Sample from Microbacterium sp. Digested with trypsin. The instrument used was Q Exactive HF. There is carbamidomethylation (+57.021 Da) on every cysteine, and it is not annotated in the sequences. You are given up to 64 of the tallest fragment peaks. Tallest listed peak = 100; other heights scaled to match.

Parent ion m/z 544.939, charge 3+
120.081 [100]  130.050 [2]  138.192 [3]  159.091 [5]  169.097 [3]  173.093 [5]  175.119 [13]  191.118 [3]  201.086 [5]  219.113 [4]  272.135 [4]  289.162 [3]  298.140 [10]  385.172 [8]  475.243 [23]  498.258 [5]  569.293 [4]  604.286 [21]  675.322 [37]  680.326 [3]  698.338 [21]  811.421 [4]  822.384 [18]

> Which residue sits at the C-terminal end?
Arginine, R.

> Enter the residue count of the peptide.
14 residues long.

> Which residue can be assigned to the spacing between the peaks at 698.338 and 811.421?
The peaks are 113.083 apart, matching leucine or isoleucine (L/I) with residue mass 113.084.

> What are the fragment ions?
- 120.08: F immonium
- 159.09: W immonium
- 169.10: int(PA)
- 173.09: int(AE-CO)
- 175.12: y1
- 191.12: int(FA-CO)
- 201.09: int(AE)
- 219.11: int(FA)
- 272.14: y2-NH3
- 289.16: y2
- 298.14: int(PAE)
- 385.17: b4
- 475.24: y3
- 498.26: b5
- 569.29: b6
- 604.29: y4
- 675.32: y5
- 680.33: b7-H2O
- 698.34: b7
- 811.42: b8
- 822.38: y6

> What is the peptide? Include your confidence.
SPAEIAEIFAEWNR - 0.99

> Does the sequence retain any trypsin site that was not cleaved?
None were missed.

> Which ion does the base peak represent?
The ion observed at m/z 120.081 is F immonium. It represents the immonium ion of phenylalanine.